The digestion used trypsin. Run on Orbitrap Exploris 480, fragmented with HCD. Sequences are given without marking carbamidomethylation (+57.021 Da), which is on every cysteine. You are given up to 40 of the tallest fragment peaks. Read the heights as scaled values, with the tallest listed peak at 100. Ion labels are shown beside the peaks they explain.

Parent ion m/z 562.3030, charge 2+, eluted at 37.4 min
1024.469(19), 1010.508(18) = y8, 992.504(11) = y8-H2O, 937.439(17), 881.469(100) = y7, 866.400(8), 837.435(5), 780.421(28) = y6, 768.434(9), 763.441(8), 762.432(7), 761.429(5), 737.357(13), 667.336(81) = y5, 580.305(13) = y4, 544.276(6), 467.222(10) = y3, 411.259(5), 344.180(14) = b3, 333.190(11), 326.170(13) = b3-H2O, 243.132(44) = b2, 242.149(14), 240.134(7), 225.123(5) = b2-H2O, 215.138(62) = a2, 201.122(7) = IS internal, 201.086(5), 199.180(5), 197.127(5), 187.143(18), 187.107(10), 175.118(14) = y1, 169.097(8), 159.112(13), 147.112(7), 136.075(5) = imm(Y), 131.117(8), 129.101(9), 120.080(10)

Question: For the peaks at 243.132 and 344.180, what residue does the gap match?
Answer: Spacing 101.048 -> threonine (T), residue mass 101.048.

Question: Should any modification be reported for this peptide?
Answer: No.

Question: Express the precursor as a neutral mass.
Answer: 1122.591 Da, which is the difference m/z − 1.00728 multiplied by 2.

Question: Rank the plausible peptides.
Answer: LETISLYER 0.99

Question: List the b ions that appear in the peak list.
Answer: b2 and b3.

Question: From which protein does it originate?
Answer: Cleavage stimulation factor (Q18907), residues 310 to 318; number of other genes with the same peptide: 1.